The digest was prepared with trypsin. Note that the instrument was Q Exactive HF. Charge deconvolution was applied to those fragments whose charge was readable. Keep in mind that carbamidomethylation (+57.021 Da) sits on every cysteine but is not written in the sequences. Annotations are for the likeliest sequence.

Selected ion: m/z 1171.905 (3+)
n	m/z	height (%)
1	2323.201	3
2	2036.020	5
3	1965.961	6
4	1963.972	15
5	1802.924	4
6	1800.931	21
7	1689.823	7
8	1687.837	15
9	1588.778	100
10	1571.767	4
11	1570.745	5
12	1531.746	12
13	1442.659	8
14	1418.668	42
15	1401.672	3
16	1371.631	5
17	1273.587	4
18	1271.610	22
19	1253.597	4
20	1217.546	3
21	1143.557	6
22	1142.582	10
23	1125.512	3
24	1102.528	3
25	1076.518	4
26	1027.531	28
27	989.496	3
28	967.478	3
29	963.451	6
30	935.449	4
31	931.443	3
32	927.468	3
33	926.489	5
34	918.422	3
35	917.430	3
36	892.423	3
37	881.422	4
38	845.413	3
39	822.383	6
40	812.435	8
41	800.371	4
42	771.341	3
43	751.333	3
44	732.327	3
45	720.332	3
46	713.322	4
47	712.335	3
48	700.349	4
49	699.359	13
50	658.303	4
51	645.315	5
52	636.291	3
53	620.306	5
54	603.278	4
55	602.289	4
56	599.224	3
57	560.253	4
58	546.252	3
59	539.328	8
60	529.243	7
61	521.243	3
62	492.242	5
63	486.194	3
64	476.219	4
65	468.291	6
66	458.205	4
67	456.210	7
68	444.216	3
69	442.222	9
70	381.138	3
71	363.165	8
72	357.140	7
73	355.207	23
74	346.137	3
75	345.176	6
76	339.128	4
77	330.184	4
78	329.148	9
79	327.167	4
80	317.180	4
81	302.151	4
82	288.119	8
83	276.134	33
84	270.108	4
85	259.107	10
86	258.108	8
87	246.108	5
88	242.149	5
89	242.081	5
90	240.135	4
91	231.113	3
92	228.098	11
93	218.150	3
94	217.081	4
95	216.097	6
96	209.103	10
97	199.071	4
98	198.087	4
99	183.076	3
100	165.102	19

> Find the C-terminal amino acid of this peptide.
Lysine, written K.

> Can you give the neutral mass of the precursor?
3512.693 Da. Working: subtract the proton mass 1.00728 from the m/z, then multiply by 3.

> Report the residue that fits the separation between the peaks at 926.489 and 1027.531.
Gap of 101.042 observed, consistent with residue mass 101.048 for threonine (T).

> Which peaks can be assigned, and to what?
218.150: y_2 +AK, 355.207: y_3 +H, 468.291: y_4 +I, 539.328: y_5 +A, 699.359: y_6 +C, 812.435: y_7 +L, 926.489: y_8 +N, 1027.531: y_9 +T, 1142.582: y_10 +D, 1271.610: y_11 +E, 1418.668: y_12 +F, 1531.746: y_13 +L, 1588.778: y_14 +G, 1687.837: y_15 +V, 1800.931: y_16 +L, 1963.972: y_17 +Y, 276.134: b_2 +FQ, 363.165: b_3 +S, 521.243: b_5 +SA, 620.306: b_6 +V, 751.333: b_7 +M, 822.383: b_8 +A, 935.449: b_9 +L, 1253.597: y_11-H2O, 1401.672: y_12-NH3, 1570.745: y_14-H2O, 1571.767: y_14-NH3, 259.107: b_2-NH3, 346.137: b_3-NH3, 602.289: b_6-H2O, 603.278: b_6-NH3, 918.422: b_9-NH3, 1965.961: b_19-NH3, 198.087: internal-QS-H2O, 199.071: internal-SE-H2O, 209.103: internal-HA, 216.097: internal-QS, 217.081: internal-SE, 228.098: internal-SSA-H2O, 231.113: internal-VM, 242.149: internal-LQ, 246.108: internal-SSA, 258.108: internal-QE, 270.108: internal-EAS-H2O, 288.119: internal-EAS, 302.151: internal-AVM, 345.176: internal-SSAV

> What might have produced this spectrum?
FQSSAVMALQEASEAYLVGLFEDTNLCAIHAK
Match probability: 0.99

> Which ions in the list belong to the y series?
y2, y3, y4, y5, y6, y7, y8, y9, y10, y11, y12, y13, y14, y15, y16 and y17.